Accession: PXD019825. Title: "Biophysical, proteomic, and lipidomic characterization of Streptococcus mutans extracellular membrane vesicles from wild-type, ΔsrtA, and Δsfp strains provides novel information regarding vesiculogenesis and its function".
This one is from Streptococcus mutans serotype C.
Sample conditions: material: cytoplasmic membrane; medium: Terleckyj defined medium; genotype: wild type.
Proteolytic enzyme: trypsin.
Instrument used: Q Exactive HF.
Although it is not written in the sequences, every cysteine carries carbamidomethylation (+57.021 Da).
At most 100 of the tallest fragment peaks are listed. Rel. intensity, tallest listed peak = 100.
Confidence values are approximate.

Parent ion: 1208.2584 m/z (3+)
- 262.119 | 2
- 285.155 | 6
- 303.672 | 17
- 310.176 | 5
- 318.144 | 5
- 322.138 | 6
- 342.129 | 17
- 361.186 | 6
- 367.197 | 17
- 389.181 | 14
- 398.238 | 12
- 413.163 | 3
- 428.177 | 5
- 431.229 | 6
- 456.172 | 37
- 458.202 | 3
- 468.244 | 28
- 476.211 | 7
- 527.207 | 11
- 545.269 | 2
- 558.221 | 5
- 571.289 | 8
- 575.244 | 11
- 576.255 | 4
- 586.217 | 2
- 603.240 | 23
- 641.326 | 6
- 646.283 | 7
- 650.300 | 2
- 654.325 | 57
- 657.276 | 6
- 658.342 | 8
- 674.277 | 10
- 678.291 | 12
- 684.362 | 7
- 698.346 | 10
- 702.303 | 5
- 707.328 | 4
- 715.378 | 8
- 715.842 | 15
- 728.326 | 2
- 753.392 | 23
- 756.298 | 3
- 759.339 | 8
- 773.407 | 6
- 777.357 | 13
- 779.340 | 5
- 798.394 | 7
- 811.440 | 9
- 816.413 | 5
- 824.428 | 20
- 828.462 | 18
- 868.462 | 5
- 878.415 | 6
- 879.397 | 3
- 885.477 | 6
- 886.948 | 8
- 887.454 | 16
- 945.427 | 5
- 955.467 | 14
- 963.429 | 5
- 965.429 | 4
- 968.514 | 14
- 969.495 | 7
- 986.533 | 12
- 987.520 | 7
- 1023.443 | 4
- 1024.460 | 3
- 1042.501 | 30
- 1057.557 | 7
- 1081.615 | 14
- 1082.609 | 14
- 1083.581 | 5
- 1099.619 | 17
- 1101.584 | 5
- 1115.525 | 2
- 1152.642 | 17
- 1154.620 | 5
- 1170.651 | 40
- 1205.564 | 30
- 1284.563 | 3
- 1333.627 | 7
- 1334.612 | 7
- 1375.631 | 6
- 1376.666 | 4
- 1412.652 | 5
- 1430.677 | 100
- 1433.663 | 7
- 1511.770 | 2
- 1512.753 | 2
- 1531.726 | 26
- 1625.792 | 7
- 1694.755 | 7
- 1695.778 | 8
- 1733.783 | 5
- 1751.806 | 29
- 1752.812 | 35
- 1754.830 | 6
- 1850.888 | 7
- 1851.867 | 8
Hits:
* LGINPYGLGTIAPDENFVGYTPQYSMAVWTGYK - 99%
Formula: C169H244N38O49S | Calculated mass: 3621.7490 Da | Precursor mass error: +1.2 ppm | Bonds covered: 22 of 32 | Protein match: Penicillin-binding protein PBP1A (pbp1a, A0AAX1K0V0) | Residues: 605-637 | Neutral mass: 3621.753 Da | Order not shown by the fragments: L1-N4, P5-G7, P13-E15, N16-F17, G19-Y20, Y32-K33
Ions assigned:
262.119,internal NF
285.155,internal GIN
310.176,y2
318.144,internal PYG
322.138,internal GYT
342.129,internal PDE
361.186,internal NFV
367.197,y3
389.181,internal PQY
398.238,b4
413.163,internal APDE
431.229,internal PYGL
456.172,internal PDEN
468.244,y4
476.211,internal PQYS
603.240,internal PDENF
641.326,b6-17
654.325,y5
678.291,internal PQYSMA
698.346,b7-17
707.328,y12-17^2
715.378,b7
715.842,y12^2
753.392,y6
811.440,b8-17
824.428,y7
828.462,b8
868.462,b9-17
885.477,b9
955.467,y8
968.514,b10-18
969.495,b10-17
986.533,b10
1042.501,y9
1081.615,b11-18
1082.609,b11-18 M+1
1099.619,b11
1152.642,b12-18
1170.651,b12
1205.564,y10
1333.627,y11
1412.652,y12-18
1430.677,y12
1511.770,b15
1531.726,y13
1733.783,y15-18
1751.806,y15
1752.812,y15 M+1
1850.888,y16